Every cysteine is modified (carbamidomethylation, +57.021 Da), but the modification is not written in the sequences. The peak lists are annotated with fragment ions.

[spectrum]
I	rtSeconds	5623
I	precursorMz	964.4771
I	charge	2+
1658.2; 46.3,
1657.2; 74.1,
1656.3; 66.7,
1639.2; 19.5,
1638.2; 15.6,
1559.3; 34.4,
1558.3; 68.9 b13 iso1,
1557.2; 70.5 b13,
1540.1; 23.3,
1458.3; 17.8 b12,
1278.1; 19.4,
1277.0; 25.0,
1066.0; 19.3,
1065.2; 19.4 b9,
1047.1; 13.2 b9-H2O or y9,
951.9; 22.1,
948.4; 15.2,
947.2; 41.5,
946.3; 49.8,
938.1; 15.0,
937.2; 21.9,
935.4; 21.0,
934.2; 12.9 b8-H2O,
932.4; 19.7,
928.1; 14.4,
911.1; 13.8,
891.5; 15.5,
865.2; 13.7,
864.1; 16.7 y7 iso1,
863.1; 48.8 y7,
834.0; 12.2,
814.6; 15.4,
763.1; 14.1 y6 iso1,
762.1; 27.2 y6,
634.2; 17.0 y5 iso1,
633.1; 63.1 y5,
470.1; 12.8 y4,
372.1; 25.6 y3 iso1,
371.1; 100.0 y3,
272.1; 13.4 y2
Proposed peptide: DWLSSYEALTEYVVPR - probable
Mods: none | Chemical formula: C89H130N20O28 | Precursor mass error: +1.7 ppm | Explained intensity: 46% | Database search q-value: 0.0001 | Observed mass: 1926.940 Da | Order not fixed by the main ion series: D1-L9, P15-R16

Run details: Untargeted LC-MS runs of samples labelled Opuntia (prickly pear cactus), in two groups coded E and EndoR that were acquired on different occasions. Protease used: trypsin. The data were collected using CID fragmentation. Fragments were measured at unit resolution, so match them within 0.5 m/z.